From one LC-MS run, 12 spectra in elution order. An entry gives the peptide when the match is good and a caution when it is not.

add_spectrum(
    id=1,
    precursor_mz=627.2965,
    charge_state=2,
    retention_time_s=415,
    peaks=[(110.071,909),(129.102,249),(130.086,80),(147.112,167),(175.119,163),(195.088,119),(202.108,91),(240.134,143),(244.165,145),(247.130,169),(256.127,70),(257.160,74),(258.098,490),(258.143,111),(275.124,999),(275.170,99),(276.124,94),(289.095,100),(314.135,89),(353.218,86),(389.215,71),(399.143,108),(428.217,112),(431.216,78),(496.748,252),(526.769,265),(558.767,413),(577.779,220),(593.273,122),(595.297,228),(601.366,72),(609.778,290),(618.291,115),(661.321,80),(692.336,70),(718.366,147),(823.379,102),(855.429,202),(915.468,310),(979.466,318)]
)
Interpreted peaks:
m/z 147.112: y1 +K
m/z 275.170: y2 +Q
m/z 389.215: y3 +N
m/z 593.273: y5 +GM[+15.9949]
m/z 692.336: y6 +V
m/z 823.379: y7 +M
m/z 979.466: y9 +GV
m/z 558.767: y10++ +H
m/z 275.124: b2 +HH
m/z 431.216: b4 +GV
m/z 661.321: b6 +MV
m/z 129.102: y1-H2O
m/z 130.086: y1-NH3
m/z 257.160: y2-H2O
m/z 258.143: y2-NH3
m/z 915.468: y9-CH4SO
m/z 526.769: y10-CH4SO++
m/z 314.135: b3-H2O
m/z 247.130: a2
m/z 595.297: precursor-CH4SO++
m/z 618.291: precursor-H2O++
m/z 195.088: int. HG
m/z 110.071: Imm-H
Candidates:
1) HHGVMVGM[+15.9949]NQK | 0.99

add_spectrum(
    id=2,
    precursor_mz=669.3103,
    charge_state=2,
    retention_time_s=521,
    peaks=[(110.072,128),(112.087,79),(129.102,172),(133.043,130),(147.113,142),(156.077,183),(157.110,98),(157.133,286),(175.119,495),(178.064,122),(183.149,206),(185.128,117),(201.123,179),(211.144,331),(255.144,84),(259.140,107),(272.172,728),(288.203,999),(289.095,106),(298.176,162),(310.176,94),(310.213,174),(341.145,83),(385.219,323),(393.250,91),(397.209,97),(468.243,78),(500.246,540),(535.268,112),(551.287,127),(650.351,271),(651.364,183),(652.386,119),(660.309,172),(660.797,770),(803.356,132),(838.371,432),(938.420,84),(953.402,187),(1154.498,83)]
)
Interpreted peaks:
m/z 175.119: y1 +R
m/z 535.268: y4 +C[+57.0215]VT
m/z 838.371: y7 +SSE
m/z 953.402: y8 +D
m/z 385.219: b3 +RLD
m/z 500.246: b4 +D
m/z 803.356: b7 +SSE
m/z 157.110: y1-H2O
m/z 259.140: y2-NH3
m/z 660.309: precursor-H2O++
m/z 660.797: precursor-NH3++
m/z 112.087: Imm-R-NH3
m/z 133.043: Imm-C(cam)
Candidates:
1) RLDDSSEC[+57.0215]VTR | 0.90

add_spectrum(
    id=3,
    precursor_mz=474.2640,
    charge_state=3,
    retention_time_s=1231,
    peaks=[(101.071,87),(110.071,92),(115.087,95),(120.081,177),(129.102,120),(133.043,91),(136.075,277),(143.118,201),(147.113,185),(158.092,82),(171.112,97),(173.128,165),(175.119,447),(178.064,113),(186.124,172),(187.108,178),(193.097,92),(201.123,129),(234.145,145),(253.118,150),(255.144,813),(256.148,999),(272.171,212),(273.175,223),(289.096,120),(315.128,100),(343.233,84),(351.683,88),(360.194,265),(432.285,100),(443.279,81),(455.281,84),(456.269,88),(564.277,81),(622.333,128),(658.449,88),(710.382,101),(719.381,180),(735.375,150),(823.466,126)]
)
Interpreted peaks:
m/z 147.113: y1 +K
m/z 343.233: y3 +PV
m/z 710.382: y6 +TEH
m/z 823.466: y7 +I
m/z 171.112: b2 +VA
m/z 129.102: y1-H2O
m/z 143.118: a2
m/z 101.071: Imm-Q
m/z 110.071: Imm-H
Candidates:
1) VADAQIITEHPVK | 0.90

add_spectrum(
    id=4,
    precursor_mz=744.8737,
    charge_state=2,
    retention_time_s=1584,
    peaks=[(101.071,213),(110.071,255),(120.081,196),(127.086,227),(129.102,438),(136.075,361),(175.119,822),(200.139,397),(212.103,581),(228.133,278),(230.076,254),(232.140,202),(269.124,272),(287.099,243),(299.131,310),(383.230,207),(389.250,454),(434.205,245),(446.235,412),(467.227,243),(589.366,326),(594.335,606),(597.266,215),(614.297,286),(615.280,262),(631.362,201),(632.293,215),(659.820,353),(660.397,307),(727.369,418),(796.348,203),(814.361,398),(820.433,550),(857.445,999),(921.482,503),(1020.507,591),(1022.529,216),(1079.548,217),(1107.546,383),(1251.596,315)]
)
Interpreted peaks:
m/z 175.119: y1 +R
m/z 446.235: y4 +PSS
m/z 857.445: y8
m/z 1020.507: y9 +Y
m/z 1107.546: y10 +S
m/z 659.820: y12++ +PN
m/z 614.297: b6-H2O
m/z 615.280: b6-NH3
m/z 727.369: b7-H2O
m/z 269.124: int. GPN
m/z 136.075: Imm-Y
Candidates:
1) IGPNSYLPSNPSSR | 0.90
Apparently also in the isolation window: QVANATNDVAGDGTTC[+57.0215]ATVLTR, charge 3, m/z 745.69; its peaks: b2 228.133, y3 389.250, y5 589.366, b8 814.361, y7 820.433, y8 921.482, y9 1022.529, y10 1079.548, y12 1251.596

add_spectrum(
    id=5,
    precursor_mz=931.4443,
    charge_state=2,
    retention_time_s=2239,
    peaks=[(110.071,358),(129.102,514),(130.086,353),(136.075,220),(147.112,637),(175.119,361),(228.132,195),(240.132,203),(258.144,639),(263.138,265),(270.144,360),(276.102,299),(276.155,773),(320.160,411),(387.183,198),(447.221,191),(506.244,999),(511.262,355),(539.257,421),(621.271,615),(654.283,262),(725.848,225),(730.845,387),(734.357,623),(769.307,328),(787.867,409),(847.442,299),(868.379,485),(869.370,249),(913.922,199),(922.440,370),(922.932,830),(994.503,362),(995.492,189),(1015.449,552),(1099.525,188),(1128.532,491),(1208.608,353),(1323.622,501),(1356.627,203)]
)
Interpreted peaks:
m/z 147.112: y1 +K
m/z 276.155: y2 +E
m/z 506.244: y4 +TE
m/z 621.271: y5 +D
m/z 734.357: y6 +L
m/z 847.442: y7 +I
m/z 994.503: y8 +F
m/z 1208.608: y10 +DV
m/z 1323.622: y11 +D
m/z 730.845: y12++ +H
m/z 787.867: y13++ +N
m/z 539.257: b5
m/z 654.283: b6 +D
m/z 769.307: b7 +D
m/z 868.379: b8 +V
m/z 1015.449: b9 +F
m/z 1128.532: b10 +I
m/z 1356.627: b12 +LD
m/z 129.102: y1-H2O
m/z 130.086: y1-NH3
m/z 258.144: y2-H2O
m/z 387.183: y3-H2O
m/z 270.144: b3-H2O
m/z 511.262: a5
m/z 922.440: precursor-H2O++
m/z 922.932: precursor-NH3++
m/z 228.132: int. LN
m/z 110.071: Imm-H
Candidates:
1) SSLNHDDVFILDTEEK | 0.99

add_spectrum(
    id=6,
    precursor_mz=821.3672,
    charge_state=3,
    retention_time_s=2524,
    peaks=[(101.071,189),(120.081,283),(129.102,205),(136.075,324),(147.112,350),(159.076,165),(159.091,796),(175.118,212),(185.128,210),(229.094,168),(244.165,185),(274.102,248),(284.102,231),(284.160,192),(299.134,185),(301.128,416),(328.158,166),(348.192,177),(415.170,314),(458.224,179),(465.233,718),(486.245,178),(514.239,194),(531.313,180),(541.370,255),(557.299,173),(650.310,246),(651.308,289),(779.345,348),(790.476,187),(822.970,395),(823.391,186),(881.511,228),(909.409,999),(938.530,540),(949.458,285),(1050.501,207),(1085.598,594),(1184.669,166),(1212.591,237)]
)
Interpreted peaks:
m/z 147.112: y1 +K
m/z 909.409: y15++
m/z 301.128: b2 +WN
m/z 415.170: b3 +N
m/z 514.239: b4 +V
m/z 129.102: y1-H2O
m/z 284.102: b2-NH3
m/z 486.245: a4
m/z 328.158: int. NNV
m/z 120.081: Imm-F
m/z 136.075: Imm-Y
m/z 159.091: Imm-W
Candidates:
1) WNNVMPPC[+57.0215]APTDLNHEEFYK | 0.90
Apparently also in the isolation window: LASGEVFGPDQPIALK, charge 2, m/z 821.45; its peaks: b2 185.128, b5 458.224, y5 541.370, y8 881.511, y9 938.530, y10 1085.598, y11 1184.669

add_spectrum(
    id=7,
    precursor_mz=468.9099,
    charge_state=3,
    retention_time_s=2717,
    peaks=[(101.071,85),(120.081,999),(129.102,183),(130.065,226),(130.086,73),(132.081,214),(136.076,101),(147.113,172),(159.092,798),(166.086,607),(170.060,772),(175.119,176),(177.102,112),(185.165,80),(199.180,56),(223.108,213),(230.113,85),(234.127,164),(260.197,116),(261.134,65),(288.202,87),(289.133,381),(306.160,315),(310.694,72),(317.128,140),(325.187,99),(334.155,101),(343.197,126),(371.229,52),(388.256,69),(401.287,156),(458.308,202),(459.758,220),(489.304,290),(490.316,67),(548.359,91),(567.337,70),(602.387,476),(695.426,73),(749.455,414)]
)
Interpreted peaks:
m/z 175.119: y1 +R
m/z 288.202: y2 +L
m/z 401.287: y3 +L
m/z 458.308: y4 +G
m/z 166.086: b3++ +SKD
m/z 159.092: Imm-W
Candidates:
1) SKDDSDWIGLLR | 0.90

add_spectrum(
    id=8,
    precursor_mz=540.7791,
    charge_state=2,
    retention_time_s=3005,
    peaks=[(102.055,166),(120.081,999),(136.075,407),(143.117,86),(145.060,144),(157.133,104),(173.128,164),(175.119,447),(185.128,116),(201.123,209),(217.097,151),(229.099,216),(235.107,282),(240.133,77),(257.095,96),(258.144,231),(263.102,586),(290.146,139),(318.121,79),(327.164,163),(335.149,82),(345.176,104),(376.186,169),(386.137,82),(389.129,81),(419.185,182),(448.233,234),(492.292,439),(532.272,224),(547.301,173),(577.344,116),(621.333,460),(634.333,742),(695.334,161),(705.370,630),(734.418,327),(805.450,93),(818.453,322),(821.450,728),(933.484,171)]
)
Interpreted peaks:
m/z 175.119: y1 +R
m/z 335.149: y2 +C[+57.0215]
m/z 448.233: y3 +L
m/z 547.301: y4 +V
m/z 634.333: y5 +S
m/z 705.370: y6 +A
m/z 818.453: y7 +L
m/z 933.484: y8 +D
m/z 263.102: b2 +FD
m/z 376.186: b3 +L
m/z 318.121: y2-NH3
m/z 235.107: a2
m/z 157.133: int. LA-CO
m/z 185.128: int. LA
m/z 120.081: Imm-F
Candidates:
1) FDLASVLC[+57.0215]R | 0.99
Apparently also in the isolation window: SGLSLEGFLR, charge 2, m/z 539.80; its peaks: b2 145.060, b3 258.144, b4 345.176, y4 492.292, y5 621.333, y6 734.418, y7 821.450

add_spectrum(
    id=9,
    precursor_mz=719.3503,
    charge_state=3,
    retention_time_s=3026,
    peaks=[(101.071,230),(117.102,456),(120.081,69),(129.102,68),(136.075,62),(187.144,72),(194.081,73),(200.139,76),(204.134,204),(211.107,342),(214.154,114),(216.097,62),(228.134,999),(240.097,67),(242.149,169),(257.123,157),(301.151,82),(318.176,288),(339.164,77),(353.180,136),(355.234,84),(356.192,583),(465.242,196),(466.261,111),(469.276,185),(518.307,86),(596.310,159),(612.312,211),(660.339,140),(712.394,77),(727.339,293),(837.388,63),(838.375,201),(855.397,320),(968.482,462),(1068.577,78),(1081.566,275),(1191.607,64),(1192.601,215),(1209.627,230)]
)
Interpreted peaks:
m/z 518.307: y4
m/z 712.394: y6 +GH
m/z 1068.577: y9 +GWL
m/z 216.097: b3 +AGS
m/z 101.071: a2
m/z 120.081: Imm-F
Candidates:
1) AGSMDNGDGIAVGWLGHPVFR | 0.60
2) other | 0.40
Apparently also in the isolation window: VQQLLQDFFNGK, charge 2, m/z 718.88; its peaks: y2 204.134, b2 228.134, y3 318.176, b3 356.192, y4 465.242, b4 469.276, y5 612.312, y6 727.339, y7 855.397, y8 968.482, y9 1081.566, y10 1209.627

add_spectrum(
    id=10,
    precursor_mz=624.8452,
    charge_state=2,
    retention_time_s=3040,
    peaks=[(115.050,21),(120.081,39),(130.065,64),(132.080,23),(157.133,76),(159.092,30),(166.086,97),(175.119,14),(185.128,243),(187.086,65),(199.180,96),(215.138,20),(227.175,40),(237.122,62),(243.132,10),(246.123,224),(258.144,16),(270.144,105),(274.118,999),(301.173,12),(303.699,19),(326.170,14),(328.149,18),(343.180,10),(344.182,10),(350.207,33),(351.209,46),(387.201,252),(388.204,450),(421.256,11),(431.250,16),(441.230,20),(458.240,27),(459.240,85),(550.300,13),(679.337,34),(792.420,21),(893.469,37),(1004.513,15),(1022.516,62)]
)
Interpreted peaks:
m/z 175.119: y1 +R
m/z 421.256: y3 +FV
m/z 550.300: y4 +E
m/z 679.337: y5 +E
m/z 792.420: y6 +L
m/z 893.469: y7 +T
m/z 1022.516: y8 +E
m/z 227.175: b2 +LL
m/z 388.204: y6-NH3++
m/z 1004.513: y8-H2O
m/z 199.180: a2
m/z 326.170: int. LET-H2O
m/z 344.182: int. LET
m/z 120.081: Imm-F
Candidates:
1) LLETLEEFVR | 0.99

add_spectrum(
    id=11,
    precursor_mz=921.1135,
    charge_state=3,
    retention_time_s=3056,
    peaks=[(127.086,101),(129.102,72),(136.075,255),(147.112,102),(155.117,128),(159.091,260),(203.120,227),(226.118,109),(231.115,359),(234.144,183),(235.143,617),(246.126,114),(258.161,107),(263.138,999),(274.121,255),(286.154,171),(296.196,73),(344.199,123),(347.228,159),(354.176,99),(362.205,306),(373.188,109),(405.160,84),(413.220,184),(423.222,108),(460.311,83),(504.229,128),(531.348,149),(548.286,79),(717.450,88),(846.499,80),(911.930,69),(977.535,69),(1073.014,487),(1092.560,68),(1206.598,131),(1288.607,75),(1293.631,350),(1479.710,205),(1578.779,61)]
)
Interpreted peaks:
m/z 147.112: y1 +K
m/z 423.222: y3 +FE
m/z 1073.014: y19++
m/z 231.115: b2 +VM
m/z 344.199: b3 +L
m/z 504.229: b4 +C[+57.0215]
m/z 129.102: y1-H2O
m/z 203.120: a2
m/z 354.176: int. PQQ
m/z 362.205: int. TIF
m/z 405.160: int. MLC[+57.0215]
Candidates:
1) VMLC[+57.0215]IPQQTVDTAHAEIC[+57.0215]GTIFEK | 0.90

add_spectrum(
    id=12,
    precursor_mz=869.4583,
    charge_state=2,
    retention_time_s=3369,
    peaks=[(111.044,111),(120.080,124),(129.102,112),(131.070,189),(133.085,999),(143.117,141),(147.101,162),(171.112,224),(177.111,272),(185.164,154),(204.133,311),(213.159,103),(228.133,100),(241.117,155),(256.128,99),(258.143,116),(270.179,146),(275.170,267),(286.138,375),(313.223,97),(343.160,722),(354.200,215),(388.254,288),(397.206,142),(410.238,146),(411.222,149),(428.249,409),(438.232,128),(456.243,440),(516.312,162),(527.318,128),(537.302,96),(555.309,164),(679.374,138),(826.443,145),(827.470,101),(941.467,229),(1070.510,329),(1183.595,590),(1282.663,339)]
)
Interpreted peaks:
m/z 204.133: y2 +GK
m/z 275.170: y3 +A
m/z 388.254: y4 +L
m/z 516.312: y5 +Q
m/z 679.374: y6 +Y
m/z 826.443: y7 +F
m/z 941.467: y8 +D
m/z 1070.510: y9 +E
m/z 1183.595: y10 +L
m/z 1282.663: y11 +V
m/z 286.138: b3 +DGL
m/z 343.160: b4 +G
m/z 456.243: b5 +L
m/z 555.309: b6 +V
m/z 129.102: y1-H2O
m/z 438.232: b5-H2O
m/z 537.302: b6-H2O
m/z 258.143: a3
m/z 428.249: a5
m/z 527.318: a6
m/z 143.117: int. GL-CO
m/z 171.112: int. GL
m/z 185.164: int. LV-CO
m/z 213.159: int. LV
m/z 228.133: int. GLG
m/z 270.179: int. GLV
m/z 120.080: Imm-F
Candidates:
1) DGLGLVLEDFYQLAGK | 0.99

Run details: The sample was obtained from Arabidopsis thaliana. Recorded for this sample: material: anthers; time: flower stage 12-15; genotype: QQS overexpression (35S:QQS-Flag); extract: anti-FLAG immunoprecipitation. Enzymatic digestion was performed using trypsin. Fragmentation by HCD; spectra measured on LTQ.